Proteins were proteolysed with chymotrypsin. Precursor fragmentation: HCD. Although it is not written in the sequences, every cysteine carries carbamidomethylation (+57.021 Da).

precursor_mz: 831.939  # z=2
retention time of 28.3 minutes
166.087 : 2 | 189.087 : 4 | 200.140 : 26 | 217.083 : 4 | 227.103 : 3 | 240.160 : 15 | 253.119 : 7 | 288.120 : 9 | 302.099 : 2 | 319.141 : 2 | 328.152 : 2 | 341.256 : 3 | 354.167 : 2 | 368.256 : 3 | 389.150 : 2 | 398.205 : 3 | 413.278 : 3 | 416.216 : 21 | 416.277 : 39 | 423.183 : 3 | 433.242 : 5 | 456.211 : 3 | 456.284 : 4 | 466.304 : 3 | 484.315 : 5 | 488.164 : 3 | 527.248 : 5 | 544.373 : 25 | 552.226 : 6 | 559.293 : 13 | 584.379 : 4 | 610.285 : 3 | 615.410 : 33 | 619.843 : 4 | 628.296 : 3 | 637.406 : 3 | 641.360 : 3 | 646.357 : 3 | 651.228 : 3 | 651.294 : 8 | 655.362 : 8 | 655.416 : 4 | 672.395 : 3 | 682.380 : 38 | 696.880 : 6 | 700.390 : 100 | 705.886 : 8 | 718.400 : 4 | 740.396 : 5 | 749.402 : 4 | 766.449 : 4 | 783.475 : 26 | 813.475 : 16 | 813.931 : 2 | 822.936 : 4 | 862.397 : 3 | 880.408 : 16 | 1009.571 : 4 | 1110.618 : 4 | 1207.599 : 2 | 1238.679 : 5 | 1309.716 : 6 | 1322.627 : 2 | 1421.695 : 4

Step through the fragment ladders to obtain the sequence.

The precursor ion at m/z 831.939 carries charge 2+, so its neutral mass is 1661.863 Da.

y series, read from the C-terminus, starting from water plus a proton (19.018):
y1 166.087: +147.069 = F
y2 253.119: +87.032 = S
y3 354.167: +101.048 = T
y? 880.408: +526.241 = an unread stretch
y? 1207.599: +327.191 = an unread stretch
y? 1322.627: +115.028 = D
y? 1421.695: +99.068 = V
Between the last y ion and the whole peptide (MH+): 241.18 = perhaps K + L/I (order unknown)

In the b series, reading runs from the N-terminus and begins at a proton (1.007):
b? 341.256: +340.249 = an unread stretch
b? 456.284: +115.028 = D
b? 584.379: +128.095 = K
b? 655.416: +71.037 = A
b? 783.475: +128.059 = Q
b? 1009.571: +226.096 = perhaps E + P (order unknown)
b? 1110.618: +101.047 = T
b? 1238.679: +128.061 = Q
b? 1309.716: +71.037 = A
From the end of the b ladder to the whole peptide (MH+, less water): 335.14 = an unread stretch

Putting the steps together: (241.18 Da)VDKAQ(226.096 Da)TQATSF. This is not a full sequence.

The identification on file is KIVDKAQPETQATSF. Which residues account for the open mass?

- KI: calculated 241.179, observed 241.18
- PE: calculated 226.095, observed 226.096
The peptide's calculated mass is 1661.862 Da.

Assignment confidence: 99%
Labelled peaks: 783.475 b7, 880.408 y8, 655.362 b12++, 705.886 b13++, 253.119 y2, 1309.716 b12, 696.880 b13-H2O++, 1238.679 b11, 740.396 b14-H2O++, 527.248 int. PETQA, 456.284 b4, 619.843 b11++, 1009.571 b9, 749.402 b14++, 822.936 precursor-H2O++, 1110.618 b10, 1421.695 y13, 655.416 b6, 584.379 b5, 766.449 b7-NH3, 456.211 int. QPET, 646.357 b12-H2O++, 628.296 int. PETQAT, 637.406 b6-H2O, 341.256 b3, 862.397 y8-H2O, 166.087 y1, 354.167 y3, 328.152 int. PET, 1322.627 y12, 1207.599 y11